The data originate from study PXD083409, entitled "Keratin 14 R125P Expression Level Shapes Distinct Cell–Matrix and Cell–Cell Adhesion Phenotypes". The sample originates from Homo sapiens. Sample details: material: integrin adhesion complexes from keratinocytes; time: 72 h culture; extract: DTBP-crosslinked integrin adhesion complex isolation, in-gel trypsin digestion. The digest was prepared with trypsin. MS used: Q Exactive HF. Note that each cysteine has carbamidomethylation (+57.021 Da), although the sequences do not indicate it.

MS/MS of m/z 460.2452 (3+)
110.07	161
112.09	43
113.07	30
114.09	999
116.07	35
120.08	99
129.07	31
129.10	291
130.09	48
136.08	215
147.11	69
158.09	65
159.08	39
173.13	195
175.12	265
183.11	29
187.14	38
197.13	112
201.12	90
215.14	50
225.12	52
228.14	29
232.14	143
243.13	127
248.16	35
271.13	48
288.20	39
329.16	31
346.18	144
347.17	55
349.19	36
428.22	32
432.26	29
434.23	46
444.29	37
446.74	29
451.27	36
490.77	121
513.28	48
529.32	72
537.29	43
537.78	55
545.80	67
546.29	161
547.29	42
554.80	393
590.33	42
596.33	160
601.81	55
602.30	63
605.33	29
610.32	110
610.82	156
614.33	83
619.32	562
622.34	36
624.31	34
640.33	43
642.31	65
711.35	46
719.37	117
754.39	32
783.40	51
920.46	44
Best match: [Acetyl]-VEQIRDHINGR (confidence 0.90)
Formula: C57H95N21O19 | Calculated monoisotopic mass: 1377.7113 Da | Error: +1.8 ppm | Bonds covered: 10 of 10 | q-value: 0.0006 | Source protein: Laminin subunit beta-3 (LAMB3, Q13751) | Protein positions: 1154-1164 | Protein's organism: Homo sapiens | Measured neutral mass: 1377.714 Da | Order taken from the database: none
Interpreted peaks:
H immonium 110.07
R-17 immonium 112.09
a1 114.09
y1-17 158.09
y1 175.12
IN internal 228.14
y2 232.14
a2 243.13
b2 271.13
y3-17 329.16
y3 346.18
y6-18(2+) 347.17
y7(2+) 434.23
y8(2+) 490.77
QIRD internal 513.28
y9-18(2+) 545.80
y9-17(2+) 546.29
y9(2+) 554.80
y5 596.33
y10-18(2+) 610.32
y10-17(2+) 610.82
y10(2+) 619.32
y6 711.35
b6 783.40
b7 920.46